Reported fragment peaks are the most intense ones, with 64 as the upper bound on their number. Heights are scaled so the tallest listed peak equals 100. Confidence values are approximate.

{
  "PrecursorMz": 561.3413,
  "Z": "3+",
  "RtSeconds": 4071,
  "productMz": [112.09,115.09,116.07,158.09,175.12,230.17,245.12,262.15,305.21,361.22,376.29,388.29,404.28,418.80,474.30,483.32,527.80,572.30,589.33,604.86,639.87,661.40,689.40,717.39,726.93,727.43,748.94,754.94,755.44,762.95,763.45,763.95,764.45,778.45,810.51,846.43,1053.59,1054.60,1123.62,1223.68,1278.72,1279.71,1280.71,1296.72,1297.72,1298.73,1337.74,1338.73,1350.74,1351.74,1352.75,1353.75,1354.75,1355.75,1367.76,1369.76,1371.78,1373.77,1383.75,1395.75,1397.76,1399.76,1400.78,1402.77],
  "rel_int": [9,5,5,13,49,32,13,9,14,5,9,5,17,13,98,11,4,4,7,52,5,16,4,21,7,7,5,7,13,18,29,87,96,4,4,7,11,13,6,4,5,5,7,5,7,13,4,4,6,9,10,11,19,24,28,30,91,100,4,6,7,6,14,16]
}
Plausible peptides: {"[TMTpro]-VK[TMTpro]EQDLVSR": "99%"}
Modifications: a TMTpro tag on the N-terminus and a TMTpro tag on K2
Theoretical neutral mass: 1681.0020 Da
Precursor mass error: +0.1 ppm
Cleavages seen: 8 of 8
Taxon: Homo sapiens
Observed mass: 1681.002 Da
Order taken from the database: none
Peak annotations: 112.09 = Imm-R-NH3, 158.09 = y1-NH3, 175.12 = y1, 245.12 = y2-NH3, 262.15 = y2, 305.21 = cleaved tag, 361.22 = y3, 376.29 = a1, 404.28 = b1, 418.80 = b2²⁺, 474.30 = y4, 483.32 = b3²⁺, 572.30 = y5-NH3, 589.33 = y5, 604.86 = b5²⁺, 639.87 = y8²⁺, 661.40 = b6²⁺, 717.39 = y6, 846.43 = y7

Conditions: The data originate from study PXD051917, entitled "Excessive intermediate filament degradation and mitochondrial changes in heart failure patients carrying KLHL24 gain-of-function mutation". In terms of species, the sample is from Homo sapiens. The peptides result from digestion with trypsin. MS/MS on Orbitrap Exploris 480, fragmentation by HCD.